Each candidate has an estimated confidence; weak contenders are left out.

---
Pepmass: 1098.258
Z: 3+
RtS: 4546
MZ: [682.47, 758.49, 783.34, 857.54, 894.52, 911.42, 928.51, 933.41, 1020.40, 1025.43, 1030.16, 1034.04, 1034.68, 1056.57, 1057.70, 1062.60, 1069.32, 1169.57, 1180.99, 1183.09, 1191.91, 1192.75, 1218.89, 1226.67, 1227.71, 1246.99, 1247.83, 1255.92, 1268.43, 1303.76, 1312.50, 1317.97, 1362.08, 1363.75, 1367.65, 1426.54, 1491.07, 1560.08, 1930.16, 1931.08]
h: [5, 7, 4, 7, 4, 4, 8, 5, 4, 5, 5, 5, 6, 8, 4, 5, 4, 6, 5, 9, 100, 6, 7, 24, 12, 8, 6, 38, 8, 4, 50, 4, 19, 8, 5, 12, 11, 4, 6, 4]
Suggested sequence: no reliable match

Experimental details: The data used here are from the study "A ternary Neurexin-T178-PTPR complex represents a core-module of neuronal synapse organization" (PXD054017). The study's record names Mus musculus and Rattus norvegicus. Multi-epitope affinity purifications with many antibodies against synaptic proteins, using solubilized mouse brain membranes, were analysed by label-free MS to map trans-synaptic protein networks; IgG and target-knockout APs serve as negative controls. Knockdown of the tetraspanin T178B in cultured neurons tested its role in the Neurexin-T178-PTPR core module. Experimental condition: material: brain membrane fraction; genotype: NRX3 knockout; treatment: affinity purification with anti-NRX3; method: Orbitrap Elite, CID top10. The peptides result from digestion with trypsin. Fragmentation mode: CID. Fragments were measured at unit resolution, so match them within 0.5 m/z.